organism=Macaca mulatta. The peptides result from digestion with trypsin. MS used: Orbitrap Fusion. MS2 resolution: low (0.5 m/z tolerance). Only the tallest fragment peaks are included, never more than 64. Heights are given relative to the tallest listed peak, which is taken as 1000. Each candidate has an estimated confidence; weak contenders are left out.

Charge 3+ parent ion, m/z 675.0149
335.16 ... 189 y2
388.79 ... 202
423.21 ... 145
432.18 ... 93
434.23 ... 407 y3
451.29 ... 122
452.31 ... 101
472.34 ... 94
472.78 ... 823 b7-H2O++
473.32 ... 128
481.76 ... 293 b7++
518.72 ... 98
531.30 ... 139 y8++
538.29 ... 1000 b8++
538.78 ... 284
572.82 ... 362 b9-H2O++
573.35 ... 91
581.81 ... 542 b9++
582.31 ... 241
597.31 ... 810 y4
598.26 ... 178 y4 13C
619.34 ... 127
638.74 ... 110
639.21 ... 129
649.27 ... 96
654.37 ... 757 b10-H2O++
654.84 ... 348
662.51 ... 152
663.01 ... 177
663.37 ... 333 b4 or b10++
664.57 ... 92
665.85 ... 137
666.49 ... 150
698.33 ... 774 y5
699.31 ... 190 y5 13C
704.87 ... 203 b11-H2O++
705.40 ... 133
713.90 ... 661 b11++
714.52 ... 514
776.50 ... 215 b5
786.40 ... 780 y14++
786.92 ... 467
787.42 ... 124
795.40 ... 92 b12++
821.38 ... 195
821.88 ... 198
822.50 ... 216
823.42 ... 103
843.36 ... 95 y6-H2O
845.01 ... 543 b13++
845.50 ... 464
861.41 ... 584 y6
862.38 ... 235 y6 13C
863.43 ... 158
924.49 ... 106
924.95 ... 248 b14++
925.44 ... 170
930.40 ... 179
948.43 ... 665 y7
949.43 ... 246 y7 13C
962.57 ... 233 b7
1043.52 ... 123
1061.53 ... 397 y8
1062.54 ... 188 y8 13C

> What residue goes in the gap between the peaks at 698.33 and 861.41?
The difference is 163.08, which corresponds to tyrosine (Y), residue mass 163.06.

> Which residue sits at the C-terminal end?
Residue: arginine (R).

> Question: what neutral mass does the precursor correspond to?
M = (m/z − 1.00728) × 3 = 2022.023 Da.

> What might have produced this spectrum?
  (tmtpro)-M(ox)GPGLSVLSYTYVC(cam)R (99%)

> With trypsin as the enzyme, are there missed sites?
None were missed.

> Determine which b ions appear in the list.
b5, b7, b8, b9, b11, b12, b13 and b14.